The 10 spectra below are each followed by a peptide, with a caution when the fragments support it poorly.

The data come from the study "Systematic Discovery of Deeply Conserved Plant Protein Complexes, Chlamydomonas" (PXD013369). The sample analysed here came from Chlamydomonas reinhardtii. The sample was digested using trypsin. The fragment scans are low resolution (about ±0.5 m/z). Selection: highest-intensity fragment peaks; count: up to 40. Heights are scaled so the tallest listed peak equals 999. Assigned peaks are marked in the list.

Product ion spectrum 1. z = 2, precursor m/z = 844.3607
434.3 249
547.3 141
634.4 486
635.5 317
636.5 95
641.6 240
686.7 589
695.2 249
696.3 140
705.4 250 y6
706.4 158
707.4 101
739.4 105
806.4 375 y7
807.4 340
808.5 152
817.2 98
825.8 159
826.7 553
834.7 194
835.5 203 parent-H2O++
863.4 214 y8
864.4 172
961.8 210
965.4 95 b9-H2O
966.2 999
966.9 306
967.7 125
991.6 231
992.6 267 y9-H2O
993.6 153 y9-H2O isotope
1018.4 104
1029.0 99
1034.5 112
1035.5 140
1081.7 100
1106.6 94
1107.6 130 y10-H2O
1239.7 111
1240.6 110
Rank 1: C[+57.0215]STVDN[+0.9840]FGTDGIIC[+57.0215]K, probability 40%; something unlisted, probability 60%

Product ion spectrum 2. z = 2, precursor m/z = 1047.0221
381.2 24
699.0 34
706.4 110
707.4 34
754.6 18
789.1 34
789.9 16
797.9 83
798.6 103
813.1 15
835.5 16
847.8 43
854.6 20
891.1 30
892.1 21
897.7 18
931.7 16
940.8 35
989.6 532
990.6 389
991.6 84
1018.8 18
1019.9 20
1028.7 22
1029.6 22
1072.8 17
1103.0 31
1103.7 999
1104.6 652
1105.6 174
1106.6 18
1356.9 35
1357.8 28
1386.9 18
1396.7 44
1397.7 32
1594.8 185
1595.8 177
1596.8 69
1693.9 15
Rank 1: no confident match

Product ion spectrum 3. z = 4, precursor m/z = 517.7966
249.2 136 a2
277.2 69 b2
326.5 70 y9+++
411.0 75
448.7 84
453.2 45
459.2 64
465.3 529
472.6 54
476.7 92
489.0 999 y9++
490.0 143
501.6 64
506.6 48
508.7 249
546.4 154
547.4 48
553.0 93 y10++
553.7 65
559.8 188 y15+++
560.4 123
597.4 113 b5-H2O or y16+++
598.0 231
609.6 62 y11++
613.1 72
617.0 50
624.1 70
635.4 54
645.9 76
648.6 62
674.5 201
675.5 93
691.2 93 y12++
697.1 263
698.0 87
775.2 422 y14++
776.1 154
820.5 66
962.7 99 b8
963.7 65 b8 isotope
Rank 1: YLIKPAYLKPASTTSTRR picked at isotope +2, probability 90%

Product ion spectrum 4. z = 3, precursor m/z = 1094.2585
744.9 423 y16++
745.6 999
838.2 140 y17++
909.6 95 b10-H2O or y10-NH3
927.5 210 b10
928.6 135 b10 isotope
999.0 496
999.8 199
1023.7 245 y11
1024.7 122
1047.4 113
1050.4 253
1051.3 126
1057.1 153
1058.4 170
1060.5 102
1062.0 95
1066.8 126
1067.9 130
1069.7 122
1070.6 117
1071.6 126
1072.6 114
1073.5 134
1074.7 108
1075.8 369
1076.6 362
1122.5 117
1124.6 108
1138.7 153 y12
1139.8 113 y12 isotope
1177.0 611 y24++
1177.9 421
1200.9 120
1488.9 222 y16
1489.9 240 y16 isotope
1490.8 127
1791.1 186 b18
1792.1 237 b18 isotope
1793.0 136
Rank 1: LAAGDSLADLPPLLVSAWPPGVDPSLPAAVAAAR picked at isotope +2, probability 60%; something unlisted, probability 40%

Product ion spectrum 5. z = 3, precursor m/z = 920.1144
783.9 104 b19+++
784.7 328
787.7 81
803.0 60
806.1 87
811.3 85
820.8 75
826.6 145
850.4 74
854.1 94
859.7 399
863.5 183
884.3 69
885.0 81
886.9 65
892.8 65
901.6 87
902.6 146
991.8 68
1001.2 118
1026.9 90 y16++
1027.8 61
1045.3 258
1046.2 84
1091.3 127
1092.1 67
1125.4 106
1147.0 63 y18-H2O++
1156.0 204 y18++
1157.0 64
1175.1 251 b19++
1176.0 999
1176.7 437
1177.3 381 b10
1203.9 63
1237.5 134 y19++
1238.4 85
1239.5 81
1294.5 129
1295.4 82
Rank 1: GLNYEEWVEGLKHKN[+0.9840]QWHVEVY, probability 45%; GLNYEEWVEGLKHKNQWHVEVY picked at isotope +1, probability 30%; GLNYEEWVEGLKHKNQ[+0.9840]WHVEVY, probability 10%
The extra dalton could be deamidation or an isotope peak.

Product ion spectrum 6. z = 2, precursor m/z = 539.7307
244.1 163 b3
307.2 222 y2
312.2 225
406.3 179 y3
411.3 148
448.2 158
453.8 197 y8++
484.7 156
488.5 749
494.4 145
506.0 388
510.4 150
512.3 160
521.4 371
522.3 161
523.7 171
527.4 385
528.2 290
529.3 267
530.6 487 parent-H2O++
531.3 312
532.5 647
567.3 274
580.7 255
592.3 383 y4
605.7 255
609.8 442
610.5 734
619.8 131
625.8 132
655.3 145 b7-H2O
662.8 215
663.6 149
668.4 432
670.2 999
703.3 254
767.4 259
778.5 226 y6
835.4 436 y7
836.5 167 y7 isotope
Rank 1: DGAGN[+0.9840]AWVC[+57.0215]K, probability 98%

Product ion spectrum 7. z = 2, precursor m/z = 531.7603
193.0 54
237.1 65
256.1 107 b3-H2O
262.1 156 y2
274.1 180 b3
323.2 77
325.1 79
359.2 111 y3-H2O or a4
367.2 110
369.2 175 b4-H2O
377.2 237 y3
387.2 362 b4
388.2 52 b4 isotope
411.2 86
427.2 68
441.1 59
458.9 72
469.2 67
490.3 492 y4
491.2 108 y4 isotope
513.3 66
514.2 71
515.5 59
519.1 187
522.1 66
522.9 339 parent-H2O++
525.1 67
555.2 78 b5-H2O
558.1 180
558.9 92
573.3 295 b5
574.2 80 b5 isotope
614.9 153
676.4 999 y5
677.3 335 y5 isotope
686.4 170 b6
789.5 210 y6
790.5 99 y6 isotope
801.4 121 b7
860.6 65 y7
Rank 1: N[+0.9840]SALWLDSR, probability 98%

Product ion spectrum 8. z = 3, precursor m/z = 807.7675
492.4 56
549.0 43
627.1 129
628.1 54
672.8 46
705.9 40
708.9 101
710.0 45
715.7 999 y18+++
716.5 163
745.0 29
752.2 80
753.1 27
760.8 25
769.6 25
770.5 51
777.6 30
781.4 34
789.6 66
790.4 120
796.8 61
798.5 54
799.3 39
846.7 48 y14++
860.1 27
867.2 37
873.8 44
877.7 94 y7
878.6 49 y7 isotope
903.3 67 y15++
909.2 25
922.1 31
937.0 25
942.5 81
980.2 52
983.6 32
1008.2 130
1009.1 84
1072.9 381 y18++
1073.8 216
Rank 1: IYPLELHIVHQVTEKLEAC[+57.0215]K picked at isotope +1, probability 70%; something unlisted, probability 30%

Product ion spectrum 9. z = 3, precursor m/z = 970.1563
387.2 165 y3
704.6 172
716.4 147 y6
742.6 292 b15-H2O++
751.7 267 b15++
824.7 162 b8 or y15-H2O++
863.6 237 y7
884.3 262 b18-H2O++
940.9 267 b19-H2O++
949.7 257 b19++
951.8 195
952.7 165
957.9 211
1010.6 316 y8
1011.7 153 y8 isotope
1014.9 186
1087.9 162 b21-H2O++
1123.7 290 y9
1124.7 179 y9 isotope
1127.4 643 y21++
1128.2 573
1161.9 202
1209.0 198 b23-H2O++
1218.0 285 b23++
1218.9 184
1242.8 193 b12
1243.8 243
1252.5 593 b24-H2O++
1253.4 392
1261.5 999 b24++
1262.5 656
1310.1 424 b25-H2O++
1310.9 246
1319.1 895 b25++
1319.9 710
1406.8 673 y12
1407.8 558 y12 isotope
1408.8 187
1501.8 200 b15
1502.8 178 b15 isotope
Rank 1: THLAC[+57.0215]AGLFSALTGTPSVLFFELSDPR picked at isotope +1, probability 90%

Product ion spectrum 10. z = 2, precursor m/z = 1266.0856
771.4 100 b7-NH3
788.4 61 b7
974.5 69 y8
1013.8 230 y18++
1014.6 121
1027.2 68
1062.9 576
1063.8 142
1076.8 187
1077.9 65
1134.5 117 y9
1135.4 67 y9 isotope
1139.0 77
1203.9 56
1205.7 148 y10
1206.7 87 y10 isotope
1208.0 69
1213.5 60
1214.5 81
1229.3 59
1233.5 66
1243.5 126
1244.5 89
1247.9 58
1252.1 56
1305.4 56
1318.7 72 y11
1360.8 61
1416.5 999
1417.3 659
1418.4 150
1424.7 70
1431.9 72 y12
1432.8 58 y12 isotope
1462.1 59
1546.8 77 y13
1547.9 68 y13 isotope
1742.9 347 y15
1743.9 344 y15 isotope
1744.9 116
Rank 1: LNYNPGEPVDLLAC[+57.0215]GSLEYYDK picked at isotope +1, probability 85%; something unlisted, probability 15%